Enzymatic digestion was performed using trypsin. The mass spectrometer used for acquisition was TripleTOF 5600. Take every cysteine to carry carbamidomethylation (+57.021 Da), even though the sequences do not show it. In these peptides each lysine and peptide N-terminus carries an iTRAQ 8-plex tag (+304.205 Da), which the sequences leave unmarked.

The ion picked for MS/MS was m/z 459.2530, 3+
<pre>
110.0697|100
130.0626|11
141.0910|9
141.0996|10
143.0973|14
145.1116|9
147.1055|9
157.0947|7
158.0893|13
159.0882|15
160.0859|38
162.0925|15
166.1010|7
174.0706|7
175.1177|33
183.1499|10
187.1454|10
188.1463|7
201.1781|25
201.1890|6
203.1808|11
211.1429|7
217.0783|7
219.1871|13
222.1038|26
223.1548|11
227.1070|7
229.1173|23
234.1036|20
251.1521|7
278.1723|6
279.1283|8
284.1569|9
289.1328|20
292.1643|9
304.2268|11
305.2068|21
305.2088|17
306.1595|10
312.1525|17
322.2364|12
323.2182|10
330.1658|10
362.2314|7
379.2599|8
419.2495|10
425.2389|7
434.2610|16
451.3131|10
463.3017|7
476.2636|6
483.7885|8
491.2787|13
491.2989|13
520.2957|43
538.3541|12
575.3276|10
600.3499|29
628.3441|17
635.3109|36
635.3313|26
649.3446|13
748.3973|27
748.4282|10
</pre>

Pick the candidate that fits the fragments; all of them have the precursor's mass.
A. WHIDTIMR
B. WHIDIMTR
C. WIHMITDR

WHIDTIMR, listed as A.

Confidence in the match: 99%
Assignments: 110.0697 [imm(H)], 520.2957 [y4], 635.3109 [y5], 175.1177 [y1], 600.3499 [a2], 748.3973 [y6], 289.1328 [y2-NH3], 312.1525 [int IDT-H2O], 628.3441 [b2], 491.2989 [b1], 158.0893 [y1-NH3], 330.1658 [int IDT], 419.2495 [y3], 306.1595 [y2], 463.3017 [a1]